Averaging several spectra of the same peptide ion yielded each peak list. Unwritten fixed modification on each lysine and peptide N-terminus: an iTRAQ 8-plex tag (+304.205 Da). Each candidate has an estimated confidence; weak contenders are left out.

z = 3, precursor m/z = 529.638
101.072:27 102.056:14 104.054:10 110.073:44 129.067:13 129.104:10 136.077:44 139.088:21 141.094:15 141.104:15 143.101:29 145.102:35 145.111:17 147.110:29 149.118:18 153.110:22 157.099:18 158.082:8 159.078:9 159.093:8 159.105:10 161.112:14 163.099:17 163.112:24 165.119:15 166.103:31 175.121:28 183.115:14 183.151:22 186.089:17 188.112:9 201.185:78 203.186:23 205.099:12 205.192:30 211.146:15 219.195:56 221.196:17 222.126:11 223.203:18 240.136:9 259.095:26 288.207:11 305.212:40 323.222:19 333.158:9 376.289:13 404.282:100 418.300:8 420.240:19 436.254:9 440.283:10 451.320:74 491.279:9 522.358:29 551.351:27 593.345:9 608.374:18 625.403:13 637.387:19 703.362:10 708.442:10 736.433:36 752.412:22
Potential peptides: {"VFGQVDDAK": 0.99}
PTMs: only the fixed ones
Calculated monoisotopic mass: 1585.8925 Da
Bond coverage: 8 of 8
Protein match: Ribosomal large subunit pseudouridine synthase B (rluB, P37765)
Taxon: Escherichia coli
Stretches of unproven order: none
Peak assignments:
451.320: y1
522.358: y2
637.387: y3
752.412: y4
404.282: b1
551.351: b2
608.374: b3
736.433: b4
376.289: a1
708.442: a4
333.158: internal-FGQ
101.072: Imm-Q
305.212: intact tag

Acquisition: Source organism: Escherichia coli. The data were collected using HCD fragmentation.